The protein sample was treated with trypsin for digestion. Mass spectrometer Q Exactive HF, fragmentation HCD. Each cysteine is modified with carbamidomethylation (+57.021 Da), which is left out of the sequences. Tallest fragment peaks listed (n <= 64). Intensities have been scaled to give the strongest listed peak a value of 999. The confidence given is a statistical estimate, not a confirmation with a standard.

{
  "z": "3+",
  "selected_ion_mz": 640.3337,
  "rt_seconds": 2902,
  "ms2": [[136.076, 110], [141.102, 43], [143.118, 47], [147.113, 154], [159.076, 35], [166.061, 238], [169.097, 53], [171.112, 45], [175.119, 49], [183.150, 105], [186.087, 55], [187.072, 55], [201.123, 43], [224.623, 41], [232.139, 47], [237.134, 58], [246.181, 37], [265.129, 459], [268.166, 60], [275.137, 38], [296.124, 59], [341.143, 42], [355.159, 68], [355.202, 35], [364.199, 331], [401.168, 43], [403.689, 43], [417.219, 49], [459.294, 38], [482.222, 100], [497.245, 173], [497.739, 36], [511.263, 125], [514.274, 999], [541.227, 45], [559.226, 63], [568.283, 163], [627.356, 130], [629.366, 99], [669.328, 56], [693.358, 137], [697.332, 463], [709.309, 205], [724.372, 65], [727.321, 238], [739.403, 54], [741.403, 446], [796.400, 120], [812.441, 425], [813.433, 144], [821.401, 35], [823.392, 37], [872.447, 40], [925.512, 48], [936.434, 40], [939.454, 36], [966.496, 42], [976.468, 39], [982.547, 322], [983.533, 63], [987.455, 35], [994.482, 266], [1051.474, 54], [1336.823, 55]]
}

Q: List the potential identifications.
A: PAPSESASPIGIANLPNQR
Confidence: 0.99

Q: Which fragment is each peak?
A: 175.12: y1, 417.22: y3, 514.27: y4, 627.36: y5, 741.40: y6, 812.44: y7, 925.51: y8, 982.55: y9, 169.10: b2, 482.22: b5, 727.32: b8, 994.48: b11, 497.25: y4-NH3, 724.37: y6-NH3, 709.31: b8-H2O, 976.47: b11-H2O, 141.10: a2, 143.12: int IG-CO, 159.08: int SA, 171.11: int IG, 186.09: int AN, 268.17: int PIG, 401.17: int PSES

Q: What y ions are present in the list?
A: y1, y3, y4, y5, y6, y7, y8 and y9.